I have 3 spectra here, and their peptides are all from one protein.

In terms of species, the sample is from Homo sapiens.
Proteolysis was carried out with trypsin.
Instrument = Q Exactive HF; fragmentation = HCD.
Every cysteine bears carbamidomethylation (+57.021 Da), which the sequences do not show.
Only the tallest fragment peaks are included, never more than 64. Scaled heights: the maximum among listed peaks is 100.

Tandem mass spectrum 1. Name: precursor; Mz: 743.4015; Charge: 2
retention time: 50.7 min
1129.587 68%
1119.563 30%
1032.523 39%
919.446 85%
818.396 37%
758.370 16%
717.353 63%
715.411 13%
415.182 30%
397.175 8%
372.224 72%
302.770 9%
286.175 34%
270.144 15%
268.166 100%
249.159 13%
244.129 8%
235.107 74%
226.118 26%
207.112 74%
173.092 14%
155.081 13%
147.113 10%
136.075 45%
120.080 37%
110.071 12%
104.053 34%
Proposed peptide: ATLAPSETPFVPQK
Chance of being right: 0.99
Interpreted peaks:
1129.587 68% y10
1119.563 30% ?
1032.523 39% ?
919.446 85% ?
818.396 37% ?
758.370 16% ?
717.353 63% ?
715.411 13% y6
415.182 30% internal-PSET
397.175 8% ?
372.224 72% y3
302.770 9% ?
286.175 34% b3
270.144 15% ?
268.166 100% b3-H2O
249.159 13% ?
244.129 8% ?
235.107 74% ?
226.118 26% internal-PQ
207.112 74% ?
173.092 14% b2
155.081 13% b2-H2O
147.113 10% y1
136.075 45% ?
120.080 37% imm(F)
110.071 12% ?
104.053 34% ?
Likely interfering peptide: SFMSLTTPTQSER (2+, m/z 742.86): b2 235.107, y6 717.353, y7 818.396, y8 919.446, y9 1032.523, y10 1119.563

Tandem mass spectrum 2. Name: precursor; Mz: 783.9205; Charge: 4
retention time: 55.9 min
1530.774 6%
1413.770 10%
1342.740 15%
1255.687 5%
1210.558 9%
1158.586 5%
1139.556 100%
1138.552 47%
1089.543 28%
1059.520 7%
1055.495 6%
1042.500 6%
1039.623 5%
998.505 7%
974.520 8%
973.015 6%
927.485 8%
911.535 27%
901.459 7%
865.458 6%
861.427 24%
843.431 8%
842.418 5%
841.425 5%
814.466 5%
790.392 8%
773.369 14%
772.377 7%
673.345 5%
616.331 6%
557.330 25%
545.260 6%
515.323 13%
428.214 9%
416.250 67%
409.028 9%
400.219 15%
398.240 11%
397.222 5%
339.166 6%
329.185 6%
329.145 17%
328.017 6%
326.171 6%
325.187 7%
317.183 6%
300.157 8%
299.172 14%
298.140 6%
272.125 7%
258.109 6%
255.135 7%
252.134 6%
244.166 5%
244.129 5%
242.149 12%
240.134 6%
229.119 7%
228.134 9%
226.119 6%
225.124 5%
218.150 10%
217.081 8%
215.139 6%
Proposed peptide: STKPTTSSALDVSETTLASSEKPWIVPTAK
Chance of being right: 0.90
Interpreted peaks:
1530.774 6% ?
1413.770 10% y13
1342.740 15% y12
1255.687 5% y11
1210.558 9% ?
1158.586 5% ?
1139.556 100% ?
1138.552 47% ?
1089.543 28% b11
1059.520 7% ?
1055.495 6% ?
1042.500 6% ?
1039.623 5% y9
998.505 7% ?
974.520 8% b10
973.015 6% y18++
927.485 8% ?
911.535 27% y8
901.459 7% ?
865.458 6% ?
861.427 24% b9
843.431 8% b9-H2O
842.418 5% ?
841.425 5% ?
814.466 5% ?
790.392 8% b8
773.369 14% b8-NH3
772.377 7% b8-H2O
673.345 5% ?
616.331 6% b6
557.330 25% ?
545.260 6% internal-PTTSSA
515.323 13% y5
428.214 9% ?
416.250 67% y4
409.028 9% ?
400.219 15% ?
398.240 11% y4-H2O
397.222 5% internal-PWI
339.166 6% ?
329.185 6% ?
329.145 17% ?
328.017 6% ?
326.171 6% ?
325.187 7% ?
317.183 6% b3
300.157 8% b3-NH3
299.172 14% b3-H2O
298.140 6% ?
272.125 7% ?
258.109 6% ?
255.135 7% ?
252.134 6% ?
244.166 5% ?
244.129 5% ?
242.149 12% ?
240.134 6% ?
229.119 7% internal-LD
228.134 9% ?
226.119 6% ?
225.124 5% ?
218.150 10% y2
217.081 8% internal-SE
215.139 6% internal-TL

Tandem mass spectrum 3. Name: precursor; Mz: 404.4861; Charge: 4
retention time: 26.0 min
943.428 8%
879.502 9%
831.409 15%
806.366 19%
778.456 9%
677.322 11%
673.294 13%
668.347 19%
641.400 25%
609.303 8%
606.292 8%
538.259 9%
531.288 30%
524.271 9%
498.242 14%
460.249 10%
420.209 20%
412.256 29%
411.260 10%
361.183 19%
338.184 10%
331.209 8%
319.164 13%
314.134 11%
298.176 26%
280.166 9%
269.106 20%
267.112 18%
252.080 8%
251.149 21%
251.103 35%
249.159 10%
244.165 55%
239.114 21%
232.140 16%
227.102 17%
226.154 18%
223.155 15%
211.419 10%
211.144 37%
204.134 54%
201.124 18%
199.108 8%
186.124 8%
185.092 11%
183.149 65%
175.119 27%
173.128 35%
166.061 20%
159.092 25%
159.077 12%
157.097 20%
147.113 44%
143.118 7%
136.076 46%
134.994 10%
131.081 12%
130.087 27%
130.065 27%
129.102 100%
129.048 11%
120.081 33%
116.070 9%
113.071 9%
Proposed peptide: IPLSPEVTHTKPAPK
Chance of being right: 0.99
Interpreted peaks:
943.428 8% ?
879.502 9% y8
831.409 15% ?
806.366 19% ?
778.456 9% y7
677.322 11% ?
673.294 13% ?
668.347 19% ?
641.400 25% y6
609.303 8% ?
606.292 8% ?
538.259 9% ?
531.288 30% ?
524.271 9% internal-PLSPE
498.242 14% ?
460.249 10% ?
420.209 20% ?
412.256 29% y4
411.260 10% b4
361.183 19% ?
338.184 10% internal-VTH
331.209 8% ?
319.164 13% ?
314.134 11% internal-SPE
298.176 26% y3-NH3
280.166 9% ?
269.106 20% ?
267.112 18% ?
252.080 8% ?
251.149 21% ?
251.103 35% ?
249.159 10% ?
244.165 55% y2
239.114 21% ?
232.140 16% ?
227.102 17% ?
226.154 18% y2-H2O
223.155 15% ?
211.419 10% ?
211.144 37% b2
204.134 54% ?
201.124 18% ?
199.108 8% ?
186.124 8% ?
185.092 11% ?
183.149 65% a2
175.119 27% ?
173.128 35% ?
166.061 20% ?
159.092 25% ?
159.077 12% ?
157.097 20% ?
147.113 44% y1
143.118 7% ?
136.076 46% ?
134.994 10% ?
131.081 12% ?
130.087 27% y1-NH3
130.065 27% ?
129.102 100% y1-H2O
129.048 11% ?
120.081 33% ?
116.070 9% ?
113.071 9% ?

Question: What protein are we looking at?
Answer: Target of Nesh-SH3 (ABI3BP, Q7Z7G0).

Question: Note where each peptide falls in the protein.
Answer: STKPTTSSALDVSETTLASSEKPWIVPTAK (338-367), ATLAPSETPFVPQK (424-437), IPLSPEVTHTKPAPK (514-528).

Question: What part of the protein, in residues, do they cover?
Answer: The sequence coverage is 59 of 1068 residues, equal to 6%.